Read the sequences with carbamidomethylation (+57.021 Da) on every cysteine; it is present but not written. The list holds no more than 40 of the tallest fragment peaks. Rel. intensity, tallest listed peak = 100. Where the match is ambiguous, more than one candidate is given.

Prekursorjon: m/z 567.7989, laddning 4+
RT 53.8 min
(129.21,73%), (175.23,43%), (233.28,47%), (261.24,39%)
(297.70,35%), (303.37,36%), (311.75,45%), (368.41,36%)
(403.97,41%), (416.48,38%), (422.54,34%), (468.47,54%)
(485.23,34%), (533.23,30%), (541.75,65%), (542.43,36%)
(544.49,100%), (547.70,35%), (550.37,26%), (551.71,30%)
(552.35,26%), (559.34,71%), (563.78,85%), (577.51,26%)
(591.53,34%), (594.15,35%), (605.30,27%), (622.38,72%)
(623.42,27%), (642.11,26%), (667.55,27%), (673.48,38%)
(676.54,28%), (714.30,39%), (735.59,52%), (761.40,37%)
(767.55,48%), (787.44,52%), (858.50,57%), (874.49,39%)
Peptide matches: {"KLENHLAEM[Oxidation]VTQANEQLKR": 0.85, "KLENHLSEMVTQANEQLKR": 0.10}
Modifications: oxidation on M9 | Monoisotopic mass: 2267.1692 Da | Precursor mass error: -1.2 ppm | Share of listed intensity explained: 63% | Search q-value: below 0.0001 | Stretches of unproven order: E3-N4
Fragment matches (best match): 544.49 y4; 563.78 p-H2O++++; 622.38 b5; 541.75 b9++; 858.50 y7; 787.44 y6; 735.59 b6; 767.55 y13++; 311.75 b5++; 175.23 y1; 403.97 b7++; 714.30 y18+++; 416.48 y3; 673.48 y5; 303.37 y2; 368.41 b6++; 594.15 y10++; 485.23 b4; 591.53 b10++; 676.54 y17+++; 605.30 b5-NH3; 667.55 y11++; 623.42 b5 13C; 642.11 b11++

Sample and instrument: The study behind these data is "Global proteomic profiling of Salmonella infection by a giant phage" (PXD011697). Conditions of this sample: organism: Salmonella enterica serovar Typhimurium; material: cells; medium: M9CA medium with glucose. The enzyme used for digestion was trypsin. Measured on Orbitrap Fusion Lumos. The fragment scans are low resolution (about ±0.5 m/z).